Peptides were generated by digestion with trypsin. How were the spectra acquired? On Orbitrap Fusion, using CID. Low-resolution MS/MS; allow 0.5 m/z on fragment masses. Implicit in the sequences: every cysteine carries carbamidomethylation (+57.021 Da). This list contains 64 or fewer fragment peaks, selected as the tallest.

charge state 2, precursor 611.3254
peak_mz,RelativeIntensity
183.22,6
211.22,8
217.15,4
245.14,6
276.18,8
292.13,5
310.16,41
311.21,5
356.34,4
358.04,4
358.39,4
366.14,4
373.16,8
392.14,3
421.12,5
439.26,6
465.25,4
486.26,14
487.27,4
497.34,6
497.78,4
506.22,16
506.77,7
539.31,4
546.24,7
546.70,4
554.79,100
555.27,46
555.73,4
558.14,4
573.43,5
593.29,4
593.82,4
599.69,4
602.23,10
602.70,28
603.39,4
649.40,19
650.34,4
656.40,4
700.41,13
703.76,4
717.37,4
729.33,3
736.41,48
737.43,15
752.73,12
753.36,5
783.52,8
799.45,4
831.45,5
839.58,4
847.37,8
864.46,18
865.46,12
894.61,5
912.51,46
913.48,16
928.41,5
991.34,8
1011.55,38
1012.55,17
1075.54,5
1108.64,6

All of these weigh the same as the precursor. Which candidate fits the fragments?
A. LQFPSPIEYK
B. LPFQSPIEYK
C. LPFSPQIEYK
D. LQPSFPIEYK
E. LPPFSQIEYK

The answer is LPFQSPIEYK, option B. b and y ion matches: 11 for A, 16 for B, 12 for C, 9 for D and 10 for E.

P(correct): 99%
Peak identities: y9++ 554.79; y6 736.41; b8 912.51; y2 310.16; y8 1011.55; y5 649.40; y7 864.46; y8 M+1 1012.55; b8 M+1 913.48; y8++ 506.22; y6 M+1 737.43; b4 486.26; y7 M+1 865.46; p-H2O++ 602.23; y7-NH3 847.37; b7 783.52; b2 211.22; y9 1108.64; a2 183.22; y3 439.26; y2-H2O 292.13; b9 1075.54; b5 573.43; b8-H2O 894.61; b4 M+1 487.27; y5 M+1 650.34